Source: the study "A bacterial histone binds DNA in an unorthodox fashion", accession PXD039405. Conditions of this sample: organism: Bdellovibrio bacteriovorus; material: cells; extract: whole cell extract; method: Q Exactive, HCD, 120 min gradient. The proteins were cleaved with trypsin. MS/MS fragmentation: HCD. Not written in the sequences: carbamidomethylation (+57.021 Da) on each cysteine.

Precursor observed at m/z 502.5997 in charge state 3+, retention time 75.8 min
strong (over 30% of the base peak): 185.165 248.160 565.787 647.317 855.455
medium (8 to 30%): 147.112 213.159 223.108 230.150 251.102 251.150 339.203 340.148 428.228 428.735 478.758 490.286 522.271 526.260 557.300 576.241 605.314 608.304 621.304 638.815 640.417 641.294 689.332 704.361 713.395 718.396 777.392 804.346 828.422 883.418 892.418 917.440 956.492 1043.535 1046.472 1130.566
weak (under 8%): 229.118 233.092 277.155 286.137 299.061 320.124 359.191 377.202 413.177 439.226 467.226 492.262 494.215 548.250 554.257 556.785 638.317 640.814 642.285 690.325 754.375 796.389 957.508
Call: VLYSSTHLDLETK [confident]
Elemental formula: C67H108N16O23
Monoisotopic mass: 1504.7773 Da
Precursor mass error: -0.0 ppm
Cleavages seen: 11 of 12
Neutral mass: 1504.777 Da
Matched peaks:
mz,ion
147.112,y1
185.165,a2
213.159,b2
223.108,internal-YS-CO
229.118,internal-LD
230.150,y2-H2O
233.092,internal-YS-H2O
248.160,y2
251.102,internal-YS
251.150,internal-HL
277.155,internal-LY
359.191,y3-H2O
377.202,y3
413.177,internal-SSTH
428.228,y7++
439.226,internal-STHL
467.226,internal-THLD
478.758,y8++
490.286,y4
522.271,y9++
556.785,y10-H2O++
565.787,y10++
605.314,y5
638.317,y11-H2O++
647.317,y11++
718.396,y6
855.455,y7
1043.535,y9
1130.566,y10